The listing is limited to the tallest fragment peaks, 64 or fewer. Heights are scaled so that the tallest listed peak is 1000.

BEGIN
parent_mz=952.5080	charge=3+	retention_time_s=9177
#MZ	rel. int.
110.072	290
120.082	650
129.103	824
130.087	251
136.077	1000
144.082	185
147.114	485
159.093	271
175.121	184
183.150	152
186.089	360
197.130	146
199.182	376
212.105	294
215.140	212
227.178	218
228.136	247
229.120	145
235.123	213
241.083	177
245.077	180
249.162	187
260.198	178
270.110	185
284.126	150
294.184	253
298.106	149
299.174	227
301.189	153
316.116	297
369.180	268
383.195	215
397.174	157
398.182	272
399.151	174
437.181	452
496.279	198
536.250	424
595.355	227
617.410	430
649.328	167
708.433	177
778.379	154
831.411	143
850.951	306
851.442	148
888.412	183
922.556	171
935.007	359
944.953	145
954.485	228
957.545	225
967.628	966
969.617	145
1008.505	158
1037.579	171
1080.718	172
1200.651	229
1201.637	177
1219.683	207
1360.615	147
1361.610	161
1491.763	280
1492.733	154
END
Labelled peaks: y(1) +K = 147.11, y(2) +L = 260.20, y(9) = 967.63, y(10) +I = 1080.72, b(4) = 437.18, b(5) +V = 536.25, b(6) +L = 649.33, b(7) +E = 778.38, b(16)++ = 888.41, b(17)++ +I = 944.95, y(1)-H2O = 129.10, y(1)-NH3 = 130.09, b(13)-H2O = 1360.62, b(13)-NH3 = 1361.61, internal PGD = 270.11, internal EGE-H2O = 298.11, internal EGE = 316.12, internal IPGD = 383.20, internal PNW = 398.18, internal PGDLI = 496.28, imm H = 110.07, imm W = 159.09
Call: DSPHVLEGEGDKNPNWIPGDLIVLLK
Confidence in the match: fairly confident
Runners-up: none found
Modified residues: none
Chemical formula: C129H203N33O40
Calculated monoisotopic mass: 2854.4865 Da
Share of listed intensity explained: 39%
Bond coverage: 8 of 25
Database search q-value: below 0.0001
Species: Candida albicans
Order taken from the database: D1-H4, G8-W16, P18-L24

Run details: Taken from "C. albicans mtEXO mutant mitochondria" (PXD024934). Sample: Candida albicans. Conditions of this sample: material: isolated mitochondria; extract: FASP trypsin digest. Proteins were proteolysed with trypsin. Data were collected with HCD fragmentation on LTQ Orbitrap Elite.